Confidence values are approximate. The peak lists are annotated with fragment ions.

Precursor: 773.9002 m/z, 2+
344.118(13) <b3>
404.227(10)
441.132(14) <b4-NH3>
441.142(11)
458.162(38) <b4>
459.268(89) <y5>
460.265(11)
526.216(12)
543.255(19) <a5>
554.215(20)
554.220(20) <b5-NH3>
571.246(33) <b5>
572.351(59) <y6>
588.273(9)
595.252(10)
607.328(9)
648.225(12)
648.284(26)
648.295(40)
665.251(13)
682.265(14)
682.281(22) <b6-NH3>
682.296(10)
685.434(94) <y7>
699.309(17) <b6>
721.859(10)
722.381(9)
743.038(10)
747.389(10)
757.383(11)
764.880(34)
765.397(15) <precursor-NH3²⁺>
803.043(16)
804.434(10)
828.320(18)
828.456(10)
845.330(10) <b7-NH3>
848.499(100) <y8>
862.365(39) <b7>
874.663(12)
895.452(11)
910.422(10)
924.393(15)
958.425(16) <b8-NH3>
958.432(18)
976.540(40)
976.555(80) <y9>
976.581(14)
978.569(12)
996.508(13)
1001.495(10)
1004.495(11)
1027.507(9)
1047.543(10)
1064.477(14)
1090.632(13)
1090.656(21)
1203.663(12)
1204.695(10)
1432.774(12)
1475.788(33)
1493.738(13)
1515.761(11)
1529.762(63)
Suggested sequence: NDNNLQYLLGAGVR
How sure: 99%
Other candidates: -
Mods: none
Monoisotopic mass: 1545.7900 Da
Observed mass: 1545.786 Da

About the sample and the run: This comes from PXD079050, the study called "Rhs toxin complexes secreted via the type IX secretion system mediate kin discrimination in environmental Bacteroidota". Species of origin: Chryseobacterium nematophagum. Recorded for this sample: material: culture supernatant (secreted proteins); genotype: wild type; time: overnight culture; extract: TCA precipitation. The protein sample was treated with trypsin for digestion. Spectra were acquired on timsTOF HT.